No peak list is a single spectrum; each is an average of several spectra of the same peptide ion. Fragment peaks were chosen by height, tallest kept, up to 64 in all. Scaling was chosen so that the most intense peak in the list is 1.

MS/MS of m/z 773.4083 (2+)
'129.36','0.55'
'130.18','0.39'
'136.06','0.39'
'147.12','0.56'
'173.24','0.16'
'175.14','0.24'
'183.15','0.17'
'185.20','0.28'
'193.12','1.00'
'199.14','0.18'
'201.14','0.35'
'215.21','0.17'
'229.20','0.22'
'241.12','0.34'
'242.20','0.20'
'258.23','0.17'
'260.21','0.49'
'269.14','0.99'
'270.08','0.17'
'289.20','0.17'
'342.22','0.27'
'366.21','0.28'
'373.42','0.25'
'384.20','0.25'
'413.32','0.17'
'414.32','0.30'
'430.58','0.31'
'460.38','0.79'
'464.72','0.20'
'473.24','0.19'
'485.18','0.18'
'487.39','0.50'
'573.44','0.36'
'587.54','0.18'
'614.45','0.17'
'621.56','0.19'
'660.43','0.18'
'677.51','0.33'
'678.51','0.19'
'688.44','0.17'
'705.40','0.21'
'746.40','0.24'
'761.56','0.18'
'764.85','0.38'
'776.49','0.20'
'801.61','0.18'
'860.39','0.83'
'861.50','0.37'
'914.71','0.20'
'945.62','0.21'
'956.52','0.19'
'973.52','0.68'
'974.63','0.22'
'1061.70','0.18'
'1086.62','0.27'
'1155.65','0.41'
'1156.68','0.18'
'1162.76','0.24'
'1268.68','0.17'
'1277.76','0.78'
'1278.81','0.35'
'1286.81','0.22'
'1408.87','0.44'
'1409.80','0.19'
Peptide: HMDTFNNIISLLK (0.99)
Elemental formula: C69H112N18O20S
Calculated mass: 1544.8021 Da
Explained intensity: 55%
Fragment assignments: 269.14 = b2 | 860.39 = b7 | 460.38 = y4 | 1277.76 = y11 | 973.52 = b8 | 147.12 = y1 | 487.39 = b8²⁺ | 260.21 = y2 | 1408.87 = y12 | 764.85 = prec-H2O²⁺ | 861.50 = b7 isotope | 573.44 = y5 | 1278.81 = y11 isotope | 241.12 = a2 | 366.21 = b3-H2O | 1086.62 = b9 | 373.42 = y3 | 384.20 = b3 | 746.40 = b6 | 1162.76 = y10 | 1286.81 = b11 | 974.63 = b8 isotope | 914.71 = y8 | 1409.80 = y12 isotope | 956.52 = b8-NH3 | 587.54 = b10²⁺ | 1061.70 = y9 | 485.18 = b4 | 1268.68 = b11-H2O

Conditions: Sample from Zea mays. Precursor fragmentation: HCD. Low-resolution MS/MS; allow 0.5 m/z on fragment masses.